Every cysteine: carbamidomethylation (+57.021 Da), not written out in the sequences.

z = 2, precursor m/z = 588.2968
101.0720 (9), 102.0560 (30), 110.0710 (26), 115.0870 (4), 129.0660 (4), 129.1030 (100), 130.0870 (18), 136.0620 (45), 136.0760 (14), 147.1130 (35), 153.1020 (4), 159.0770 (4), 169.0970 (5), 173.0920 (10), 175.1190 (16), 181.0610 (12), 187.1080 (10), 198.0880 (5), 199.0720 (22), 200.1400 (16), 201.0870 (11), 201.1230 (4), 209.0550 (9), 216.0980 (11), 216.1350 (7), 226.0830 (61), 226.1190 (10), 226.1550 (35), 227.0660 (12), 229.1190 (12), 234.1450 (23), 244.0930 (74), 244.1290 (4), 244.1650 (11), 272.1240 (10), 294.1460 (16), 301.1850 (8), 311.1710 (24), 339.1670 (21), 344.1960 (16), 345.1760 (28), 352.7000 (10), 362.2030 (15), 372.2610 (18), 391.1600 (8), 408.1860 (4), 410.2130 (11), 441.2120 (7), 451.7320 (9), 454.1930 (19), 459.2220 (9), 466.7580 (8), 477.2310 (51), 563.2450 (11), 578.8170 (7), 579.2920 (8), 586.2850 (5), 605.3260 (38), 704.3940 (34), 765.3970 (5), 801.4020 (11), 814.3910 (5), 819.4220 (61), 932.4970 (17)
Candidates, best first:
#1 ENIDVKDQSK, probability 0.99
Chemical formula: C48H82N14O20 | Precursor mass error: -3.3 ppm | Explained intensity: 64% | Source protein: Enolase (emp-7, Q7RV85) | Position in protein: 80-89 | Protein's organism: Neurospora crassa | Observed mass: 1174.579 Da | Residues the ladder does not order: E1-N2
Peak identities: 147.1130: y1, 234.1450: y2, 362.2030: y3, 477.2310: y4, 605.3260: y5, 704.3940: y6, 352.7000: y6(2+), 819.4220: y7, 410.2130: y7(2+), 932.4970: y8, 466.7580: y8(2+), 244.0930: b2, 814.3910: b7, 129.1030: y1-H2O, 130.0870: y1-NH3, 216.1350: y2-H2O, 344.1960: y3-H2O, 345.1760: y3-NH3, 459.2220: y4-H2O, 226.0830: b2-H2O, 227.0660: b2-NH3, 339.1670: b3-H2O, 454.1930: b4-H2O, 102.0560: a1, 216.0980: a2, 579.2920: precursor-H2O(2+), 201.1230: internal-ID-CO, 229.1190: internal-ID, 244.1290: internal-KD, 101.0720: imm. Q

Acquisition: The specimen is from Neurospora crassa. Sample details: strain: FGSC 2489; genotype: wild type; medium: Vogel's salts, pre-grown on 2% sucrose; treatment: D-galacturonic acid + L-rhamnose; dose: 1 mM each; time: 2 minute. Peptides were produced with trypsin as the protease. MS used: Q Exactive.